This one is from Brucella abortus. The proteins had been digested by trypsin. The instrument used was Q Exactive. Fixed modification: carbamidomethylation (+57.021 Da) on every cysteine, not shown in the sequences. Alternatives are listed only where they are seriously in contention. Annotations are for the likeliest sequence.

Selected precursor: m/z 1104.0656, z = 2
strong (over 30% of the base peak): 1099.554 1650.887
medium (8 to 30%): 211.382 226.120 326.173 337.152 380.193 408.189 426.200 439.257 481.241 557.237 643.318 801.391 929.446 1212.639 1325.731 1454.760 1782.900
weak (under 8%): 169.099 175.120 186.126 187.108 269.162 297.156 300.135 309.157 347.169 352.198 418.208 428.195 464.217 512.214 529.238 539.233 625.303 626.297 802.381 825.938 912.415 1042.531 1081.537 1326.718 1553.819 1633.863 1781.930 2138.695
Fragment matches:
y1	175.12
y3	347.17
y4	418.21
y6	643.32
y8	801.39
y9	929.45
y10	1042.53
y11	1099.55
y12	1212.64
y13	1325.73
y14	1454.76
y15	1553.82
y16	1650.89
y17	1781.93
b5	426.20
b6	557.24
y5-17	529.24
y6-18	625.30
y6-17	626.30
y9-17	912.42
y11-18	1081.54
y16-17	1633.86
b4-18	337.15
b5-18	408.19
b6-18	539.23
int PA	169.10
int PQ	226.12
int PQA	297.16
int PVE	326.17
int PVEI	439.26
First choice: EAGPAMPVEILGLQGTPQAGDR 99%
Mods: none; Formula: C94H155N27O32S; Bond coverage: 14 of 21; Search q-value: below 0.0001; Species: Brucella abortus